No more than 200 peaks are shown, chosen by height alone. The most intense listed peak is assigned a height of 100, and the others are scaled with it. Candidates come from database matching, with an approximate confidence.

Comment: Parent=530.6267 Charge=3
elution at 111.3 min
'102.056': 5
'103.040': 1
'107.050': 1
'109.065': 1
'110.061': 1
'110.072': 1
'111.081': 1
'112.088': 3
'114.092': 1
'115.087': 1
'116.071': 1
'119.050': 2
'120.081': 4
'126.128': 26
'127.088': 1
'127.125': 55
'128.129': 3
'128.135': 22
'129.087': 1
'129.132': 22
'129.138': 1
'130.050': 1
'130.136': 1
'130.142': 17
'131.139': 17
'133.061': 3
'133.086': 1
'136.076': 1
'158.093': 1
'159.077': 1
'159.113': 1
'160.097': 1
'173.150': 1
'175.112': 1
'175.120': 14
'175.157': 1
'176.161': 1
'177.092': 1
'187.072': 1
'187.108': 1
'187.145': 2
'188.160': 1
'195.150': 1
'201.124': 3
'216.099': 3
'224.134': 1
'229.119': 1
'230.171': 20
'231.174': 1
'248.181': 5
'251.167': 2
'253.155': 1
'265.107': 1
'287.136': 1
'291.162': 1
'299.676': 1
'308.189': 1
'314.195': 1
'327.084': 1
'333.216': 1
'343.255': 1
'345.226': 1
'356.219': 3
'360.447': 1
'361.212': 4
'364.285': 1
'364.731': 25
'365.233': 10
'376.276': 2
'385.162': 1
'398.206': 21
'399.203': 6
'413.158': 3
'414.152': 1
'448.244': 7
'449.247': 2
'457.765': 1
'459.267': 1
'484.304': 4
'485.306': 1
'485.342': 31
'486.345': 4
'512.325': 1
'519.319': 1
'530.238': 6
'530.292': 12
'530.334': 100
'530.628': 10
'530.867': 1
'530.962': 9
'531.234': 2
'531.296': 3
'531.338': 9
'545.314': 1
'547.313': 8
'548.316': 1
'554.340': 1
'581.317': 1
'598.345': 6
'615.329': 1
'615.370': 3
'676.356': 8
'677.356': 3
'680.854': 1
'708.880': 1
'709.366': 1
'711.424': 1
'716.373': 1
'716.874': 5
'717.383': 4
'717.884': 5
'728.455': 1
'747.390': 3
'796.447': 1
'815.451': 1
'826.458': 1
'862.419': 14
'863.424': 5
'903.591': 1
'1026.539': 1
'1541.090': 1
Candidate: (+229.16)-MSVEADINGLRR
Reliability: confident, 99%
Mods: a TMT 6/10/11-plex tag on the N-terminus
Formula: C63[13C]4H117N20[15N]O21S
Calculated mass: 1588.8558 Da
Precursor mass error: +1.5 ppm
Backbone bonds with an ion: 9 of 11
Measured neutral mass: 1588.858 Da
Order taken from the database: G9-R11
Fragment assignments: 102.056 = Imm-E; 112.088 = Imm-R-NH3; 126.128 = tag reporter; 127.125 = tag reporter; 128.129 = tag reporter; 128.135 = tag reporter; 129.132 = tag reporter; 129.138 = tag reporter; 130.136 = tag reporter; 130.142 = tag reporter; 131.139 = tag reporter; 158.093 = y1-NH3; 159.077 = internal AD-CO; 159.113 = internal SV-CO; 175.120 = y1; 187.072 = internal AD; 187.108 = internal SV; 201.124 = internal VE-CO; 229.119 = internal VE; 230.171 = cleaved tag; 231.174 = cleaved tag iso1; 251.167 = y4(2+); 299.676 = y5-NH3(2+); 308.189 = y5(2+); 314.195 = y2-NH3; 333.216 = a1; 356.219 = y6-NH3(2+); 361.212 = b1; 364.731 = y6(2+); 365.233 = y6(2+) iso1; 448.244 = b2; 449.247 = b2 iso1; 457.765 = y8(2+); 484.304 = y4-NH3; 485.306 = y4-NH3 iso1; 519.319 = a3; 530.628 = parent(3+); 530.962 = parent(3+) iso1; 531.296 = parent(3+) iso2; 547.313 = b3; 548.316 = b3 iso1; 598.345 = y5-NH3; 615.370 = y5; 676.356 = b4; 677.356 = b4 iso1; 711.424 = y6-NH3; 728.455 = y6; 747.390 = b5; 826.458 = y7-NH3; 862.419 = b6; 863.424 = b6 iso1; 1026.539 = y9-NH3

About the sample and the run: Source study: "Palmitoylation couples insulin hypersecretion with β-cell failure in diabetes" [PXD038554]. Taxon: Mus musculus. Sample details: material: pancreatic islets; extract: acyl-RAC palmitoylated protein enrichment. Protein digestion was performed with trypsin. The data come from Q Exactive HF.